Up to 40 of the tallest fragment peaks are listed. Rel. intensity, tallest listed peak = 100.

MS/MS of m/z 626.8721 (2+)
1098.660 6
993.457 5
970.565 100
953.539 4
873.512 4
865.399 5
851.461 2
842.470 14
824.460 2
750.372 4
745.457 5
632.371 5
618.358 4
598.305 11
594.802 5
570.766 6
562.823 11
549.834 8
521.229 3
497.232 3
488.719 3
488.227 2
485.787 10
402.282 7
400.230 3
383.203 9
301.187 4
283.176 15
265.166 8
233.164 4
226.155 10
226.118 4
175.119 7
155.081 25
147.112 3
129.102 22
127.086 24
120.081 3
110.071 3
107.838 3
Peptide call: GPKPQLTEVRK
How sure: very strong, 99%
Chemical formula: C55H97N17O16; Precursor error: -0.2 ppm; Bonds covered: 7 of 10; Taxon: Homo sapiens; Neutral mass: 1251.730 Da; Order not fixed by the main ion series: G1-P2, T7-E8, V9-R10
Peak labels:
1098.660 6 [y9]
993.457 5 [?]
970.565 100 [y8]
953.539 4 [y8-NH3]
873.512 4 [y7]
865.399 5 [?]
851.461 2 [b8]
842.470 14 [?]
824.460 2 [?]
750.372 4 [?]
745.457 5 [y6]
632.371 5 [y5]
618.358 4 [p-NH3^2]
598.305 11 [?]
594.802 5 [?]
570.766 6 [?]
562.823 11 [?]
549.834 8 [y9^2]
521.229 3 [?]
497.232 3 [?]
488.719 3 [?]
488.227 2 [?]
485.787 10 [y8^2]
402.282 7 [y3]
400.230 3 [?]
383.203 9 [?]
301.187 4 [?]
283.176 15 [b3]
265.166 8 [b3-H2O]
233.164 4 [?]
226.155 10 [internal-PK]
226.118 4 [internal-PQ]
175.119 7 [?]
155.081 25 [b2]
147.112 3 [y1]
129.102 22 [y1-H2O]
127.086 24 [a2]
120.081 3 [?]
110.071 3 [?]
107.838 3 [?]

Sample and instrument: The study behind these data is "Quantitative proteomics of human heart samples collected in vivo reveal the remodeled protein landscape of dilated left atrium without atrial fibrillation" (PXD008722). Derived from Homo sapiens. Conditions of this sample: material: right atrium biopsy; clinical group: mitral valve regurgitation; fraction: 2. The protein sample was treated with trypsin for digestion. Instrument and fragmentation method: Q Exactive, HCD.